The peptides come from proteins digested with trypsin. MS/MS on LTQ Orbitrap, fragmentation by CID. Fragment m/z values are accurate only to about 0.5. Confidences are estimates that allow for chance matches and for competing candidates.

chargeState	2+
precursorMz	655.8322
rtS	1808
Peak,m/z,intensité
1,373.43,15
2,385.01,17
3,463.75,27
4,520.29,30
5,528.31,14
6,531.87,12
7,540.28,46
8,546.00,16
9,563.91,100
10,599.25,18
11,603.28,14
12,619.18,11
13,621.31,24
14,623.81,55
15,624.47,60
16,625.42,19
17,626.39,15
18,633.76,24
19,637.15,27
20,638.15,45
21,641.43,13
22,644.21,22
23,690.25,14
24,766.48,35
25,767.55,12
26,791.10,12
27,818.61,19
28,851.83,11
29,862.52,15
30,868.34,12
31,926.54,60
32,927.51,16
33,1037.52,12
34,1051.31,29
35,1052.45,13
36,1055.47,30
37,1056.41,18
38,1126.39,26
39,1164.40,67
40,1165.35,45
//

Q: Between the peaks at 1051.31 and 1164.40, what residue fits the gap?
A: Gap of 113.09 observed, consistent with residue mass 113.08 for leucine or isoleucine (L/I).

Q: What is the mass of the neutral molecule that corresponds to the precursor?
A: 1309.650 Da; that is (m/z − 1.00728) times 2.

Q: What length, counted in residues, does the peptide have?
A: The peptide is 11 residues long.

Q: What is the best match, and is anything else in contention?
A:
1) LAAEC(+57.02)VM(+15.99)M(+15.99)ILK | 99%

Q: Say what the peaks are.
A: 373.43 = y3; 385.01 = b4; 463.75 = y7^2; 520.29 = y4; 528.31 = y8^2; 563.91 = y9^2; 599.25 = y10^2; 644.21 = b6; 766.48 = y6; 767.55 = y6 iso1; 791.10 = b7; 926.54 = y7; 927.51 = y7 iso1; 1051.31 = b9; 1052.45 = b9 iso1; 1055.47 = y8; 1056.41 = y8 iso1; 1126.39 = y9; 1164.40 = b10; 1165.35 = b10 iso1

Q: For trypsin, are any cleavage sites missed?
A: There are none.

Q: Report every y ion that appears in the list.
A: y3, y4, y6, y7, y8, y9 and y10.

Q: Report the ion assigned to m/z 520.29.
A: The ion at m/z 520.29 is y4, corresponding to the last 4 residues (MILK), charge 1+.

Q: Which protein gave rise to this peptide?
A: T-complex protein 1 subunit delta (Tb10.70.7050, Q38CD4), residues 517 to 527.